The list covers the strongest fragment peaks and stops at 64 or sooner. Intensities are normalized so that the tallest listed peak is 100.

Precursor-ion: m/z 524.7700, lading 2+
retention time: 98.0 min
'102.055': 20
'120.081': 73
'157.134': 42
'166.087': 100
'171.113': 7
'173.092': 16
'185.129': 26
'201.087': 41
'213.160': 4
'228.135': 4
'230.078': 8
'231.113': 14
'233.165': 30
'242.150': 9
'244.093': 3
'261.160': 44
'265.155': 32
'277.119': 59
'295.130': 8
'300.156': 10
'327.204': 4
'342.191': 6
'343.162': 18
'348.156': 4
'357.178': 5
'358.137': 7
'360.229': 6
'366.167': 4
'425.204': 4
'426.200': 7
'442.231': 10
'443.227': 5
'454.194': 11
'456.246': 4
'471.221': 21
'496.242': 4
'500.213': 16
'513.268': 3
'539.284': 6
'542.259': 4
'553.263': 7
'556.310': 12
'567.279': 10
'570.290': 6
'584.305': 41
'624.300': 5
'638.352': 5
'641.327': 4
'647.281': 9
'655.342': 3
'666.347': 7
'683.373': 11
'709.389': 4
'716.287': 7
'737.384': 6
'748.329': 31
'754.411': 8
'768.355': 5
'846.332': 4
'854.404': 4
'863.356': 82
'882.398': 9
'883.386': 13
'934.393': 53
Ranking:
1. LQDNIVAEF	0.99
Modifications: none
Monoisotopic mass: 1047.5237 Da
Precursor mass error: +1.7 ppm
Cleavages seen: 7 of 8
Species: Homo sapiens
Order taken from the database: L1-Q2
Fragment ions: 102.055: imm E | 120.081: imm F | 166.087: y1 | 242.150: b2 | 277.119: y2-H2O | 295.130: y2 | 300.156: internal VAE | 327.204: internal NIV | 343.162: internal DNI | 348.156: y3-H2O | 357.178: b3 | 358.137: internal QDN | 366.167: y3 | 442.231: internal DNIV | 443.227: a4 | 454.194: b4-NH3 | 471.221: b4 | 556.310: a5 | 567.279: b5-NH3 | 584.305: b5 | 666.347: b6-NH3 | 683.373: b6 | 737.384: b7-NH3 | 754.411: b7

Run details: The biological source of the sample is Homo sapiens. Sample details: method: Orbitrap Fusion Lumos, chymotrypsin digest, EThcD. Digestion protease: chymotrypsin. These are HCD spectra.